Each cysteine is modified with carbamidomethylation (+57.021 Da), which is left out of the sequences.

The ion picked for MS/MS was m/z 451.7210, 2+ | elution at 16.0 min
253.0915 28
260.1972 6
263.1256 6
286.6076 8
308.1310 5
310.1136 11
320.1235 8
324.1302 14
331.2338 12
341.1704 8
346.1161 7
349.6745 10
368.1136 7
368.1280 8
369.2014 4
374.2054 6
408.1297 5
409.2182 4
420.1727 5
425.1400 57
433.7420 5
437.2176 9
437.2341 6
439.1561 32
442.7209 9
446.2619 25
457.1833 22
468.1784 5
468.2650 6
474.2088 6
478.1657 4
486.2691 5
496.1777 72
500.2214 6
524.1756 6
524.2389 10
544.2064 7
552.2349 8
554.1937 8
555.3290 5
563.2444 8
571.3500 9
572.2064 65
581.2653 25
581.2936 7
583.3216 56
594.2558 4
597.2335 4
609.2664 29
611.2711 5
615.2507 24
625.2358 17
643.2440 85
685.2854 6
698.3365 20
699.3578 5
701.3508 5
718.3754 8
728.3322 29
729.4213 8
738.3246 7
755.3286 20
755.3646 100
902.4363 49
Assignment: FGDHDAIK, probability 0.99
Mods: none; Molecular formula: C40H59N11O13; Calculated monoisotopic mass: 901.4294 Da; Precursor mass error: -2.1 ppm; Share of listed intensity explained: 64%; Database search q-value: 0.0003; Protein: Acetylornithine aminotransferase 2 (argD2, Q9A652); Position in protein: 170-177; Organism: Caulobacter vibrioides; Measured neutral mass: 901.427 Da; Peptide ends: one end was not made by the enzyme; Order not fixed by the main ion series: I7-K8
Peak labels:
y_2	260.1972
y_3	331.2338
y_4	446.2619
y_5	583.3216
y_6	698.3365
y_6++	349.6745
y_7	755.3646
b_3	320.1235
b_4	457.1833
b_5	572.2064
b_5++	286.6076
b_6	643.2440
y_6-NH3++	341.1704
b_5-H2O	554.1937
b_6-H2O	625.2358
b_7-H2O	738.3246
a_6	615.2507
precursor-H2O++	442.7209
precursor	902.4363
internal DH	253.0915
internal GDH	310.1136
internal HDA	324.1302
internal GDHD	425.1400
internal DHDA	439.1561

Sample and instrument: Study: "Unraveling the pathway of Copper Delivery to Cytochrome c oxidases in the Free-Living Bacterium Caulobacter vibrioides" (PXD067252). Organism of origin: Caulobacter vibrioides NA1000. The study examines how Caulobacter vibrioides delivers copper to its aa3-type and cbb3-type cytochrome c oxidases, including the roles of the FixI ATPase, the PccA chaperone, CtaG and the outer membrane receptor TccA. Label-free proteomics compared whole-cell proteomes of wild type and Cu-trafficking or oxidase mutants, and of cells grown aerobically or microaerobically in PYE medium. Experimental condition: strain: NA1000; material: whole cells. enzyme=trypsin. Which instrument? timsTOF Pro.